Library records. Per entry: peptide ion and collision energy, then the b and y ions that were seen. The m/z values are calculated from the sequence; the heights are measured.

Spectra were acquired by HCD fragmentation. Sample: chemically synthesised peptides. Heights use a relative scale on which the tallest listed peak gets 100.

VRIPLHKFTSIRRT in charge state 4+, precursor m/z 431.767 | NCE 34
"120.066","11" "y1"|"185.134","3" "b3++"|"233.660","4" "b4++"|"256.177","16" "b2"|"276.167","4" "y2"|"316.696","3" "y5++"|"336.870","2" "y8+++"|"358.732","6" "b6++"|"367.219","5" "y6++"|"369.261","54" "b3"
"382.556","34" "y9+++"|"422.779","8" "b7++"|"432.268","25" "y3"|"440.754","57" "y7++"|"452.602","5" "y11+++"|"466.314","4" "b4"|"504.801","100" "y8++"|"542.330","5" "y13+++"|"573.331","33" "y9++"|"579.398","66" "b5"
"629.873","4" "y10++"|"632.384","2" "y5"|"678.399","4" "y11++"|"733.432","2" "y6"

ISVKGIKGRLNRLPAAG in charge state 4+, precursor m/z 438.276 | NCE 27
"147.076","1" "y2"|"201.123","2" "b2"|"315.166","1" "y4"|"384.904","1" "y11+++"|"422.598","1" "y12+++"|"441.605","1" "y13+++"|"441.617","1" "b12+++"|"479.312","1" "b13+++"|"484.304","11" "y14+++"|"485.308","1" "b5"
"511.663","1" "b14+++"|"512.804","2" "y10++"|"517.326","12" "y15+++"|"535.342","8" "b15+++"|"546.337","100" "y16+++"|"559.021","5" "b16+++"|"576.852","2" "y11++"|"633.394","1" "y12++"|"661.904","11" "y13++"|"725.952","6" "y14++"

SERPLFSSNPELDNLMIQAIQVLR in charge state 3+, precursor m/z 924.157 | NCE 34
"175.119","44" "y1"|"217.082","7" "b2"|"288.203","24" "y2"|"373.183","24" "b3"|"387.271","11" "y3"|"409.214","7" "b7++"|"515.330","24" "y4"|"583.320","11" "b5"|"622.799","10" "b11++"|"628.414","26" "y5"
"699.451","49" "y6"|"730.388","18" "b6"|"817.420","12" "b7"|"827.510","92" "y7"|"850.418","20" "b15++"|"904.452","10" "b8"|"915.938","8" "b16++"|"940.594","85" "y8"|"1018.495","71" "b9"|"1071.634","100" "y9"
"1184.718","22" "y10"|"1244.591","31" "b11"|"1298.761","14" "y11"|"1357.675","14" "b12"|"1413.788","19" "y12"|"1472.702","11" "b13"|"1526.872","8" "y13"

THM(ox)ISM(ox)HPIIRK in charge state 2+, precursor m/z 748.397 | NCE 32
"239.114","100" "b2"|"303.214","14" "y2"|"386.149","47" "b3"|"499.233","10" "b4"|"626.435","54" "y5"|"629.344","16" "y10++"|"697.873","17" "y11++"|"763.494","25" "y6"|"870.360","9" "b7"|"997.561","28" "y8"
"1110.645","25" "y9"|"1257.681","24" "y10"

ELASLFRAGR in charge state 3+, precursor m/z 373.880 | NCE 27
"175.119","4" "y1"|"230.143","1" "y4++"|"232.140","1" "y2"|"243.134","2" "b2"|"303.178","2" "y3"|"303.677","11" "y5++"|"360.219","20" "y6++"|"403.735","58" "y7++"|"409.232","1" "b7++"|"439.254","100" "y8++"
"444.751","1" "b8++"|"459.279","1" "y4"|"495.796","4" "y9++"|"606.347","1" "y5"

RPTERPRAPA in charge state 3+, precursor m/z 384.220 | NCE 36
"187.108","93" "y2"|"254.161","62" "b2"|"320.680","25" "b5++"|"334.204","21" "y6++"|"355.209","31" "b3"|"484.251","40" "b4"|"497.775","94" "y9++"|"511.299","100" "y5"

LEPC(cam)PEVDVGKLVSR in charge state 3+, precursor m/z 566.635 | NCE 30
"175.119","3" "y1"|"237.655","1" "y4++"|"243.134","24" "b2"|"262.151","2" "y2"|"301.703","1" "y5++"|"330.214","3" "y6++"|"361.219","4" "y3"|"379.748","14" "y7++"|"437.261","2" "y8++"|"474.303","9" "y4"
"486.795","5" "y9++"|"551.317","3" "y10++"|"599.843","100" "y11++"|"602.398","2" "y5"|"659.420","9" "y6"|"679.858","21" "y12++"|"728.385","54" "y13++"|"758.488","4" "y7"|"873.515","6" "y8"|"972.584","5" "y9"
"1101.626","1" "y10"|"1198.679","24" "y11"

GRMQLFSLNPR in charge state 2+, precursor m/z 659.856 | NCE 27
"175.119","20" "y1"|"214.130","33" "b2"|"272.172","60" "y2"|"345.170","15" "b3"|"386.215","14" "y3"|"499.299","9" "y4"|"586.313","47" "b5"|"586.331","47" "y5"|"733.399","82" "y6"|"846.483","36" "y7"
"933.497","21" "b8"|"974.542","21" "y8"|"1047.540","100" "b9"|"1105.582","55" "y9"|"1144.593","19" "b10"